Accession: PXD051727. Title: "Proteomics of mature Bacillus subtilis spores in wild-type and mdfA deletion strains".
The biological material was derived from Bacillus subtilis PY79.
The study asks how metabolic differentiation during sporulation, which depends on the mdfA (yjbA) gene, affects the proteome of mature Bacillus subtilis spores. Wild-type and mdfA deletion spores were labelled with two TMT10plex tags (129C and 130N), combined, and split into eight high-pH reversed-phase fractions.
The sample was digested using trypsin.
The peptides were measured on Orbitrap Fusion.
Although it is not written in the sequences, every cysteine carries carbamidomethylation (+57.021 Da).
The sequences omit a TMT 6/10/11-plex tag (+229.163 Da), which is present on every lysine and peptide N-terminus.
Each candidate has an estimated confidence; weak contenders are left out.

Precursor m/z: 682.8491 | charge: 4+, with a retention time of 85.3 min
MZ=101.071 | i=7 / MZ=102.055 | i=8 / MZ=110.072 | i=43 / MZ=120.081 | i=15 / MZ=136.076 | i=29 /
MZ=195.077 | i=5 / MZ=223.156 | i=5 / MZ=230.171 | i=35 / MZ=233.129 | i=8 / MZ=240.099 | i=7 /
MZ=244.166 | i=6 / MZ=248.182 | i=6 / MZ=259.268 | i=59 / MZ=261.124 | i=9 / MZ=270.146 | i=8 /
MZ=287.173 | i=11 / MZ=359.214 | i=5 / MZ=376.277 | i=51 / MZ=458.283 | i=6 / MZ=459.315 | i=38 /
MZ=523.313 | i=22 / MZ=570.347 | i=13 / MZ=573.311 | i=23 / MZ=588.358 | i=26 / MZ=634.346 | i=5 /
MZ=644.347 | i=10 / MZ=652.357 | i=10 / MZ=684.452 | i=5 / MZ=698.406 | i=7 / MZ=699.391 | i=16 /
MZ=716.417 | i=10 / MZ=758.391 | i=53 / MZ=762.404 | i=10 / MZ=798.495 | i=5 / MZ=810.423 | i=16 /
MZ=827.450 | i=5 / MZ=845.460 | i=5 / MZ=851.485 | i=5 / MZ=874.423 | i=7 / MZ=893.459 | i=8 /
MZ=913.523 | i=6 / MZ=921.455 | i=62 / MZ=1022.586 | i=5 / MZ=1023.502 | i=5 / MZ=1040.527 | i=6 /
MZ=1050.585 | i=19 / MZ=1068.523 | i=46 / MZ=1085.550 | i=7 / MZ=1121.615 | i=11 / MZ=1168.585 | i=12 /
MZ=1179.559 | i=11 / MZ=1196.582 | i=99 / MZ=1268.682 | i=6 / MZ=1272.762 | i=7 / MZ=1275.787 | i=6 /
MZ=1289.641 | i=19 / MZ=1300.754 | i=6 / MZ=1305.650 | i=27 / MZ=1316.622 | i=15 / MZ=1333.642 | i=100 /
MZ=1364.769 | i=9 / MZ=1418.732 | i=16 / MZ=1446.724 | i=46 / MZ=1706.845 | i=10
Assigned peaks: y1+ +K = 376.277 | y2+ +M(ox) = 523.313 | y3+ +E = 652.357 | b1+ +E = 359.214 | b2+ +V = 458.283 | b3+ +D = 573.311 | b4+ +A = 644.347 | b5+ +N = 758.391 | b6+ +Y = 921.455 | b7+ +F = 1068.523 | b8+ +Q = 1196.582 | b9+ +H = 1333.642 | b10+ +I = 1446.724 | b12+ +PY = 1706.845 | y2-CH4SO+ = 459.315 | y3-CH4SO+ = 588.358 | y3-H2O+ = 634.346 | y4-CH4SO+ = 716.417 | y4-H2O+ = 762.404 | y5-CH4SO+ = 845.460 | y7-CH4SO+ = 1121.615 | y7-NH3+ = 1168.585 | b8-NH3+ = 1179.559 | b9-NH3+ = 1316.622 | a6+ = 893.459 | a7+ = 1040.527 | a9+ = 1305.650 | a10+ = 1418.732 | int PY-CO = 233.129 | int PY = 261.124 | imm. Q = 101.071 | imm. E = 102.055 | imm. H = 110.072 | imm. F = 120.081 | imm. Y = 136.076 | tag ion = 230.171
Call: EVDANYFQHIPYLEQEM(ox)K (prob. 99%)
Elemental formula: C118[13C]8H188N26[15N]2O37S
Monoisotopic mass: 2727.3620 Da
Mass error: +1.9 ppm
Bonds covered: 14 of 17
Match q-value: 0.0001
Measured neutral mass: 2727.367 Da
Residues the ladder does not order: P11-Y12, L13-Q15